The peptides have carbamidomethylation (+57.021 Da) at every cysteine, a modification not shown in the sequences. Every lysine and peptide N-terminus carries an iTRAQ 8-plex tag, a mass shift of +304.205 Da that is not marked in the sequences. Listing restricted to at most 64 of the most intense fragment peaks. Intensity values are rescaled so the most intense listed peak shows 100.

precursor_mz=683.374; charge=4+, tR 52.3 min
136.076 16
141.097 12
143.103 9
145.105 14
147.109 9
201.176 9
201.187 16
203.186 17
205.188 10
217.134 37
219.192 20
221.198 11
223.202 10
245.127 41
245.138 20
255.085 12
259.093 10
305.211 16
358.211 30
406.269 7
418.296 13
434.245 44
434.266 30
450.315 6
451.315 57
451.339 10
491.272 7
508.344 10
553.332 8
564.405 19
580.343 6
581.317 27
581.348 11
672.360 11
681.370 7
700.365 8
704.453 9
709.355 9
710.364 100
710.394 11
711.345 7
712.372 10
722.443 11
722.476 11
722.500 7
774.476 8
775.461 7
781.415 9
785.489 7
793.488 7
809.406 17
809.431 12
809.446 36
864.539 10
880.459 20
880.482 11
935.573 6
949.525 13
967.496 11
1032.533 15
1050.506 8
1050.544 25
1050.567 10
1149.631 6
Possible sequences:
1) EFEVASTVPFLVDGAAAGTLK (99%)
Modified residues: only the fixed ones | Elemental formula: C111[13C]14H200N28[15N]2O37 | Calculated mass: 2729.5101 Da | Matched intensity: 40% | Cleavages seen: 12 of 20 | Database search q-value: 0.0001 | Taxon: Arachis hypogaea | Residues the ladder does not order: T7-G14, G18-T19
Ion assignments: y1 451.315, y2 564.405, y4 722.476, y5 793.488, y6 864.539, y7 935.573, b1 434.245, b2 581.317, b3 710.364, b4 809.431, b5 880.482, b6 967.496, y4-H2O 704.453, b7-H2O 1050.544, a2 553.332, internal PFL 358.211, tag ion 305.211

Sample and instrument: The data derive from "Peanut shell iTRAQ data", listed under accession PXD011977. Species of origin: Arachis hypogaea. Experimental condition: run type: fraction series; material: shell; extract: high-pH reversed-phase peptide fraction; itraq channels: mixed treatment conditions. The peptides come from proteins digested with trypsin. Which instrument? TripleTOF 5600.